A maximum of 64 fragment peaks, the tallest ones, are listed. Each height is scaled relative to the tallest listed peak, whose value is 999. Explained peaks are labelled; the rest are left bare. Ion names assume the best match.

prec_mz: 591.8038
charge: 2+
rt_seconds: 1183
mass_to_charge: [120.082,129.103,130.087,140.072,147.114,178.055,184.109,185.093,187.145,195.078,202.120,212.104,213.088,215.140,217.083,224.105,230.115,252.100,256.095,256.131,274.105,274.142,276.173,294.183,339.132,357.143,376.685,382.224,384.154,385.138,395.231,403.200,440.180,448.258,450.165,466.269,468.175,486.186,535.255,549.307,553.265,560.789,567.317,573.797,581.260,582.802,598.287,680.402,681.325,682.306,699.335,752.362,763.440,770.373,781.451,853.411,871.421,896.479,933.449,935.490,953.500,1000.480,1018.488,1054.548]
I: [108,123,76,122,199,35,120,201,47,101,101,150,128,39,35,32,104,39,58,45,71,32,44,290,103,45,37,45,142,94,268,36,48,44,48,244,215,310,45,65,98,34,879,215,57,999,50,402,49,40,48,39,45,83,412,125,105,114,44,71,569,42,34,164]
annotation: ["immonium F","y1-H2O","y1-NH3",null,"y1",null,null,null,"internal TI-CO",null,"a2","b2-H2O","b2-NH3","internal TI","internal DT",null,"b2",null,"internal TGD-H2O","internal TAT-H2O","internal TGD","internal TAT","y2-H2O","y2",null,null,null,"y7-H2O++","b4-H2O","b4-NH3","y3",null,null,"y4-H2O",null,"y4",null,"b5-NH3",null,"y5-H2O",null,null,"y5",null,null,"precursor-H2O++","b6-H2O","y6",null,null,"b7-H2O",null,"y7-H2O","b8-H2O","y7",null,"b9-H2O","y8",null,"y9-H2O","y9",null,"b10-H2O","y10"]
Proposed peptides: {"QTGDTITATFK": "near certain, 99%"}
Mods: none; Theoretical neutral mass: 1181.5928 Da; Precursor mass error: +0.2 ppm; Bonds covered: 10 of 10; Protein match: S-layer protein (KsCSTR_09970, A0A6G7GLF5); Position in protein: 1220-1230; Taxon: Kuenenia stuttgartiensis; Specificity: one end was not made by the enzyme

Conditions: Material from Candidatus Kuenenia stuttgartensis was analysed. Recorded for this sample: run type: fraction series; strain: CSTR1; material: cell extract; extract: size exclusion fraction F4 (0.5 mL); fraction: F4. The protease used was trypsin. Recorded with HCD fragmentation (instrument: Orbitrap Fusion).